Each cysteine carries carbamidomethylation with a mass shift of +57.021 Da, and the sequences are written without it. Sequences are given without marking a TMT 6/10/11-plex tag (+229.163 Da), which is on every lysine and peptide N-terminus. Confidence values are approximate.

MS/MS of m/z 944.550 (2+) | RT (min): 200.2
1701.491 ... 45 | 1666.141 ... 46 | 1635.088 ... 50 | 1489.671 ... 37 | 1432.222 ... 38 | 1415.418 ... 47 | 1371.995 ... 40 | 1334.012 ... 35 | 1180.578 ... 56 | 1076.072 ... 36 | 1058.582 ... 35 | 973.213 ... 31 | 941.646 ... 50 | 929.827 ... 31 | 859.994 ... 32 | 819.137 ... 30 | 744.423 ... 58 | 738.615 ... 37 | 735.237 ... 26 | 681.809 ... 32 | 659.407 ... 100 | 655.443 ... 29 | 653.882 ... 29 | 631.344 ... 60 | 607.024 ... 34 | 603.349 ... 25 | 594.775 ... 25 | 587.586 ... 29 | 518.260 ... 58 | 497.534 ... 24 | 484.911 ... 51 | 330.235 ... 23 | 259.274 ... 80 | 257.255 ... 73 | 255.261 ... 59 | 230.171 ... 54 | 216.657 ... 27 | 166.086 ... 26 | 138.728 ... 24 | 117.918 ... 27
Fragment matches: 659.407 -> y3; 518.260 -> b2; 631.344 -> b3; 744.423 -> b4; 330.235 -> a1; 603.349 -> a3; 230.171 -> whole tag
Candidate: QCILPQLFPWK
Est. probability: 0.90
Alternatives: none found
Mods: only the fixed ones
Calculated mass: 1887.0846 Da
Explained intensity: 23%

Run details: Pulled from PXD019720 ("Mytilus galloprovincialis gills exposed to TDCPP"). Species sampled: Mytilus galloprovincialis. Enzymatic digestion was performed using trypsin. Acquisition instrument: LTQ Orbitrap Elite.